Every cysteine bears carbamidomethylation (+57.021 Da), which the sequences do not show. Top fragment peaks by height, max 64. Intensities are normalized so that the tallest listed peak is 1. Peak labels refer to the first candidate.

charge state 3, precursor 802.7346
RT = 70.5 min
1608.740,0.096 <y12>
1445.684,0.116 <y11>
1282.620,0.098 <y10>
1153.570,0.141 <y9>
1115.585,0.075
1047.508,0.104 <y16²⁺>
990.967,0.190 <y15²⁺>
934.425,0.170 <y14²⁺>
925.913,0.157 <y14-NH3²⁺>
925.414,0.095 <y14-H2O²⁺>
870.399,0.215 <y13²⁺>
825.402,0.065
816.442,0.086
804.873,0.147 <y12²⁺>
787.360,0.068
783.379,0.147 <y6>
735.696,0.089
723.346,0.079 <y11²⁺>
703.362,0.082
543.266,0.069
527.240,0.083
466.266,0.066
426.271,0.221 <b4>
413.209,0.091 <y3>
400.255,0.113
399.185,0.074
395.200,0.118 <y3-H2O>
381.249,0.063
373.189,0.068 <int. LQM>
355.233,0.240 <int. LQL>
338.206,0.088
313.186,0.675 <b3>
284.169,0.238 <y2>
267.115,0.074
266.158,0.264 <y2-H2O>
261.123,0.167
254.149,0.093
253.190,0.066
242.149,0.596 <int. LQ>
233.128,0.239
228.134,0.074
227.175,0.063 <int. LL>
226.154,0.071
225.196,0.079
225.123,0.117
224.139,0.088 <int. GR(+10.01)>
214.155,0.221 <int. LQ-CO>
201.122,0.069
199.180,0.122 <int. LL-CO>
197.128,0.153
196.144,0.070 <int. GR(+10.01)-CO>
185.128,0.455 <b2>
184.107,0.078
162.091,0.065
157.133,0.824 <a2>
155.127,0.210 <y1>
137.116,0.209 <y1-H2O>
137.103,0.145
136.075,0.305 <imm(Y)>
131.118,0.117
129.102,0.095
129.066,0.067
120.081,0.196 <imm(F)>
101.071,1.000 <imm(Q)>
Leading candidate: ALQLLQMYYEGR(+10.01)FPCLEEK(+8.01)
Posterior probability: 99%
Also possible: none close
Mods: a heavy SILAC label on R12 and a heavy SILAC label on K19; Formula: C96[13C]12H166N20[15N]6O31S2; Theoretical neutral mass: 2405.1878 Da; Mass error: -2.4 ppm; Bonds covered: 13 of 18; From protein: RNA cytidine acetyltransferase (NAT10, Q9H0A0); Residues: 644-662; Species: Homo sapiens

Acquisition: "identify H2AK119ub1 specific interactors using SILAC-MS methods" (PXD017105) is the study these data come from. Sample organism: Homo sapiens. The digest was prepared with trypsin. How were the spectra acquired? On Q Exactive, using HCD.